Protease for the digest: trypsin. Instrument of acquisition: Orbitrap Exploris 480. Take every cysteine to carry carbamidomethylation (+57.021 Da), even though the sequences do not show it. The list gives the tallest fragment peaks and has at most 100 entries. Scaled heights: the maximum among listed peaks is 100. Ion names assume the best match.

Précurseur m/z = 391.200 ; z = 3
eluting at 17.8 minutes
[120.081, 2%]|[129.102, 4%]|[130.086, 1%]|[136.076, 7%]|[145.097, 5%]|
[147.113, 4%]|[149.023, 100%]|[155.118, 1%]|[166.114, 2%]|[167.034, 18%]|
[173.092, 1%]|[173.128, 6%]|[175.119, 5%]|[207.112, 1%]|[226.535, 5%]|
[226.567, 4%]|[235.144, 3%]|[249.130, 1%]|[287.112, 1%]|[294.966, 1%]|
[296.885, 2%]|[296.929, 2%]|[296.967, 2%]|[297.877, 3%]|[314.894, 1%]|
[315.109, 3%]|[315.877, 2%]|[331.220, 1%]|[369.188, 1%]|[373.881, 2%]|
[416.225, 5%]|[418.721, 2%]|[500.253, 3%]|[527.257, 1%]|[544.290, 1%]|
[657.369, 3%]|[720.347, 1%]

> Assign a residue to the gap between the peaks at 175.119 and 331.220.
Gap: 156.101 | Match: arginine (R) | Residue mass: 156.101

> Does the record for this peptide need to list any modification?
No reportable modification.

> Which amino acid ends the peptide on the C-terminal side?
Arginine, R.

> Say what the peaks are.
- 175.119: y1
- 331.220: y2
- 166.114: y2++
- 369.188: y6++
- 418.721: y7++
- 500.253: y8++
- 173.092: b2
- 720.347: y6-NH3
- 527.257: y9-NH3++
- 145.097: a2
- 136.076: imm. Y

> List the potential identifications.
TAYVAGYDRR (prob. 0.99)

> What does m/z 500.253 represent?
mz=500.253; ion=y8++; description=the last 8 residues (YVAGYDRR), charge 2+

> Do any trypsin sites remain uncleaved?
Missed cleavage count: 1; located after R9.

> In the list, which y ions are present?
y1, y2, y6, y7 and y8.

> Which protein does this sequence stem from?
Endonuclease (FOMPIDRAFT_1138569, S8EQW9, Fomitopsis schrenkii), residues 91 to 100.